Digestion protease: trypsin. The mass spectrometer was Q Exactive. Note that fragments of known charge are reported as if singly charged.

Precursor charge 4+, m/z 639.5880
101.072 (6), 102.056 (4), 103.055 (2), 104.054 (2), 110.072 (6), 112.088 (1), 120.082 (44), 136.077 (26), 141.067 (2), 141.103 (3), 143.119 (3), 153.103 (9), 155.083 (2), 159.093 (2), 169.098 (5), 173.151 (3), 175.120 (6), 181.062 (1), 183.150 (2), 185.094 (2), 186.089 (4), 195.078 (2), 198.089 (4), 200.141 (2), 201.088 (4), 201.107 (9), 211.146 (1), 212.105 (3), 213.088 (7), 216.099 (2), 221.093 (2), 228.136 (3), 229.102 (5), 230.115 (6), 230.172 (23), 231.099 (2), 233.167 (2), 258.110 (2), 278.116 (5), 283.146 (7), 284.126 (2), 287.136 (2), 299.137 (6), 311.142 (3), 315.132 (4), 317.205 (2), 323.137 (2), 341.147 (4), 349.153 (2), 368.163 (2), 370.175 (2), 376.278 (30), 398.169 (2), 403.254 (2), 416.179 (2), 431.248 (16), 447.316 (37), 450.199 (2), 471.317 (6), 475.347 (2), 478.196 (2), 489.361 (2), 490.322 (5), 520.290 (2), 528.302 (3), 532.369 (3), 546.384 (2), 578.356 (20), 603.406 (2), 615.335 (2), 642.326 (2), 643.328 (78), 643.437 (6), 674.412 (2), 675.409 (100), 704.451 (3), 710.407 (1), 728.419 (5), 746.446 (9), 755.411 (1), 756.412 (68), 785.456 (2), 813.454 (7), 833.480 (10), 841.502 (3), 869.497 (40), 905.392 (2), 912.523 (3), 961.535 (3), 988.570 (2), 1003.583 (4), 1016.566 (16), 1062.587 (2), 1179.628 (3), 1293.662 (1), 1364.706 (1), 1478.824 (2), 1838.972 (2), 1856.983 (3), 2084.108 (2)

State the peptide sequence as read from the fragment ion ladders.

Precursor m/z 639.5880, charge 4+, neutral mass 2554.323 Da.

The y-ion series, read from the C-terminus, with a start of 19.018 (water plus a proton):
y1 376.278: +357.260 = K(+229.16)
y2 447.316: +71.038 = A
y3 578.356: +131.040 = M
y4 675.409: +97.053 = P
y5 746.446: +71.037 = A
y6 833.480: +87.034 = S
y7 961.535: +128.055 = Q
y8 1062.587: +101.052 = T
MH+ exceeds the last y ion by 1492.74, corresponding to a stretch that the mass alone does not identify

Reading from the N-terminal end, the b series starts at a proton (1.007):
b1 317.205: +316.198 = S with the terminal +229.16
b2 431.248: +114.043 = N
b3 528.302: +97.054 = P
b4 643.328: +115.026 = D
b5 756.412: +113.084 = L/I
b6 869.497: +113.085 = L/I
b7 1016.566: +147.069 = F
b8 1179.628: +163.062 = Y
b(n) 1293.662: +114.034 = possibly N, or G + G
b(n) 1364.706: +71.044 = A

Joining the ladders at b 1364.706 and y 1062.587: 129.04 = E

So far the sequence reads (+229.16)-SNPDLLFY<gap 114.034>AETQSAPMAK(+229.16), with masses in place of the unread parts. L stands for leucine or isoleucine, which have the same mass.

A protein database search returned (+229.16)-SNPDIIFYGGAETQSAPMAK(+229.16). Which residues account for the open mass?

114.034: GG, 114.043 by calculation
The whole peptide comes to 2554.314 Da, against 2554.323 measured.

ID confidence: near certain, 99%
Ions assigned:
ion	m/z
imm Q	101.072
imm E	102.056
imm M	104.054
imm F	120.082
imm Y	136.077
internal-AP-CO	141.103
internal-AP	169.098
internal-PD-CO	185.094
internal-GGA	186.089
internal-QS-H2O	198.089
internal-AE	201.088
internal-PM-CO	201.107
internal-NP	212.105
internal-PD	213.088
internal-QS	216.099
internal-YG	221.093
internal-PM	229.102
internal-TQ	230.115
whole tag	230.172
internal-ET	231.099
internal-GAE	258.110
internal-YGG	278.116
internal-FY-CO	283.146
internal-QSA	287.136
internal-FY	311.142
internal-GGAE	315.132
b1	317.205
internal-YGGA	349.153
internal-FYG	368.163
y1	376.278
a2	403.254
b2	431.248
y2	447.316
b3	528.302
y3	578.356
a4	615.335
b4	643.328
y4	675.409
a5	728.419
y5	746.446
b5	756.412
y6	833.480
a6	841.502
b6	869.497
y7	961.535
a7	988.570
b7	1016.566
y8	1062.587
b8	1179.628
b10	1293.662
b11	1364.706